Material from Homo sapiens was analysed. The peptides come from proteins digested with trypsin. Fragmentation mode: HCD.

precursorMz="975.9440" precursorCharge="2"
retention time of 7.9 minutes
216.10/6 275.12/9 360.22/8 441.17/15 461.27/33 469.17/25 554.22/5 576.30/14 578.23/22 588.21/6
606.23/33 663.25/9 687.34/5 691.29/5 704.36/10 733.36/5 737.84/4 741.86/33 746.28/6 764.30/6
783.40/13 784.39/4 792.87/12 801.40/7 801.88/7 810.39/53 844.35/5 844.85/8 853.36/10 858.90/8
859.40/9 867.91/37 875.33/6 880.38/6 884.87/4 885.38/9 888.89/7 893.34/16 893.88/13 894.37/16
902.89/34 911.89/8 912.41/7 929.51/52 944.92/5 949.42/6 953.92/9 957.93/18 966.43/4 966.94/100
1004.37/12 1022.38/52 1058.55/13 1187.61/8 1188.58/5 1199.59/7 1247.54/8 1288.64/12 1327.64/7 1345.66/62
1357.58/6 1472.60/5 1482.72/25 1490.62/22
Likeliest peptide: TDDHHGTEEPKQDTNVK
How sure: 0.99
Mods: none
Chemical formula: C79H123N25O33
Monoisotopic mass: 1949.8715 Da
Precursor error: +1.0 ppm
Share of listed intensity explained: 84%
Bonds covered: 14 of 16
Source protein: Zinc finger protein 281 (ZNF281, Q9Y2X9)
Residues: 203-219
Stretches of unproven order: T1-D2, P10-K11
Matched peaks: 966.94: prec-H2O++ | 1345.66: y12 | 810.39: y14++ | 929.51: y8 | 1022.38: b9 | 867.91: y15++ | 902.89: b16++ | 741.86: y13++ | 606.23: b5 | 461.27: y4 | 1482.72: y13 | 469.17: b4 | 1490.62: b13 | 578.23: a5 | 893.34: b8 | 894.37: b16-NH3++ | 441.17: a4 | 576.30: y5 | 1058.55: y9 | 893.88: b16-H2O++ | 1288.64: y11 | 1004.37: b9-H2O | 704.36: y6 | 853.36: b15++ | 859.40: y15-NH3++ | 275.12: internal HH | 663.25: b6 | 360.22: y3 | 1247.54: b11 | 858.90: y15-H2O++ | 844.85: b15-H2O++ isotope | 801.88: y14-NH3++ | 1327.64: y12-H2O | 588.21: b5-H2O | 216.10: internal TN | 875.33: b8-H2O | 764.30: b7 | 746.28: b7-H2O | 1357.58: b12-H2O | 1472.60: b13-H2O | 844.35: b15-H2O++